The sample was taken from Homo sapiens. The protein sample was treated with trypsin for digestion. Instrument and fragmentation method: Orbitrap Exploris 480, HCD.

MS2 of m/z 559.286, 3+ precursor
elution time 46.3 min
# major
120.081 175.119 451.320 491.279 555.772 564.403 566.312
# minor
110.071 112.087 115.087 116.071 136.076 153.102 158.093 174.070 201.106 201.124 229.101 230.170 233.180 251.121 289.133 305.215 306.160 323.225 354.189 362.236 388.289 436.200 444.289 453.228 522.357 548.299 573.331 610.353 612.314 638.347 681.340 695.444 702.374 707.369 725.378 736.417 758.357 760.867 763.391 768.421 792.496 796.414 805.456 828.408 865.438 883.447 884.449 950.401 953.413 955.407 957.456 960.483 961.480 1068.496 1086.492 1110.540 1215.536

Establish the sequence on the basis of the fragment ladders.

Since the precursor at m/z 559.286 has charge 3+, its neutral mass is 1674.836 Da.

y ladder (C-terminus first), start = water + proton (19.018):
y1 175.119: +156.101 = R
y2 306.160: +131.041 = M
y3 453.228: +147.068 = F
y4 566.312: +113.084 = L/I
y5 681.340: +115.028 = D
y6 828.408: +147.068 = F
y7 957.456: +129.048 = E
y8 1086.492: +129.036 = E
y9 1215.536: +129.044 = E
Between the last y ion and the whole peptide (MH+): 460.31 = R with the terminal +304.21

Assigned peptide [+304.2071]-REEEFDLFMR, theoretical mass 1674.836 Da. Note that the steps do not separate L from I.

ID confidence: 99%
Annotated peaks: 112.087 -> R-NH3 immonium | 120.081 -> F immonium | 158.093 -> y1-NH3 | 175.119 -> y1 | 289.133 -> y2-NH3 | 305.215 -> tag ion | 306.160 -> y2 | 436.200 -> y3-NH3 | 453.228 -> y3 | 548.299 -> y4-H2O | 555.772 -> b6²⁺ | 566.312 -> y4 | 573.331 -> b2-NH3 | 612.314 -> b7²⁺ | 681.340 -> y5 | 702.374 -> b3-NH3 | 828.408 -> y6 | 957.456 -> y7 | 1086.492 -> y8 | 1110.540 -> b6 | 1215.536 -> y9